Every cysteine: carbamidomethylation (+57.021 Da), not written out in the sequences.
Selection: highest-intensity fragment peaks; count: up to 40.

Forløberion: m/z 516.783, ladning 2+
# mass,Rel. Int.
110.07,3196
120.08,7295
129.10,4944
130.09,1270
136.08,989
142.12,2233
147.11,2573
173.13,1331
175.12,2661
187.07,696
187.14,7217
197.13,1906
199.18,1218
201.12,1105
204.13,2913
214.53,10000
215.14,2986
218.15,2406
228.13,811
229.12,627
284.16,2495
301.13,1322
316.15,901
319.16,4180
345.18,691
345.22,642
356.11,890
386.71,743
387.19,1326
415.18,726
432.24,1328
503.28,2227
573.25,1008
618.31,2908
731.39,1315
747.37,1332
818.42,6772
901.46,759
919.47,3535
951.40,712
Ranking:
1. ITSIDAIN[Deamidated]GK | 0.99
Modified residues: deamidation on N8 | Matched intensity: 59% | Cleavages seen: 9 of 9 | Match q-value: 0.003 | Protein match: Ribonucleoside-diphosphate reductase (NAMH_0403, B9L868) | Location: 496-505 | Observed mass: 1031.551 Da | Residues whose order the peaks leave open: none
Labelled peaks: 129.10 = y1-H2O, 130.09 = y1-NH3, 147.11 = y1, 173.13 = internal-SI-CO, 187.07 = internal-DA, 187.14 = a2, 197.13 = b2-H2O, 201.12 = internal-SI, 204.13 = y2, 215.14 = b2, 229.12 = internal-ID, 284.16 = b3-H2O, 316.15 = internal-SID, 319.16 = y3, 387.19 = internal-SIDA, 415.18 = internal-DAIN[Deamidated], 432.24 = y4, 503.28 = y5, 618.31 = y6, 731.39 = y7, 818.42 = y8, 901.46 = y9-H2O, 919.47 = y9

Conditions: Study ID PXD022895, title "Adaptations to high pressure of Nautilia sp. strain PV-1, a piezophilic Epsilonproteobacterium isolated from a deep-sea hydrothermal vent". The sample is from Nautilia sp. PV-1. Experimental condition: strain: PV-1; material: cells; genome: NZ_CP026530. Cleavage enzyme: trypsin. Measured on Q Exactive HF.